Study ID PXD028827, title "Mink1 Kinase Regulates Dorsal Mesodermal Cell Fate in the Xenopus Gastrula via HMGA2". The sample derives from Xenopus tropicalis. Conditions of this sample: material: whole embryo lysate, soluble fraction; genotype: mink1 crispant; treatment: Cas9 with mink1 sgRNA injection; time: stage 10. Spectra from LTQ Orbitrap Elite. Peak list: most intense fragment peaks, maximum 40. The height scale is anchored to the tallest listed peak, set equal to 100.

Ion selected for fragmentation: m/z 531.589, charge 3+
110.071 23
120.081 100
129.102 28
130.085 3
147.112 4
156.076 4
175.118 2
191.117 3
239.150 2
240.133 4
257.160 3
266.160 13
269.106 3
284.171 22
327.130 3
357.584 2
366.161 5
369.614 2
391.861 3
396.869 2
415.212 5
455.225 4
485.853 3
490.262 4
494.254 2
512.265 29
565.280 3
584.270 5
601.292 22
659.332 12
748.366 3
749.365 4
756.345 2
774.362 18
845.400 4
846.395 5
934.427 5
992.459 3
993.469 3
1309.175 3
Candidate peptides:
#1 KQN(+0.98)TQFADFPMHK, likely
#2 KQNTQ(+0.98)FADFPMHK, unlikely
Observed mass: 1591.745 Da
Annotated peaks (top candidate): immonium H = 110.07 | b2-H2O(2+) = 120.08 | y1-H2O = 129.10 | y1-NH3 = 130.09 | y1 = 147.11 | b2-H2O = 239.15 | b2-NH3 = 240.13 | b2 = 257.16 | y2-H2O = 266.16 | internal-MH = 269.11 | y2 = 284.17 | internal-PMH = 366.16 | y3 = 415.21 | b4-H2O = 455.23 | y4-H2O = 494.25 | y4 = 512.27 | b5-NH3 = 584.27 | b5 = 601.29 | y5 = 659.33 | b6 = 748.37 | y6-H2O = 756.35 | y6 = 774.36 | y7 = 845.40 | b8 = 934.43 | y8 = 992.46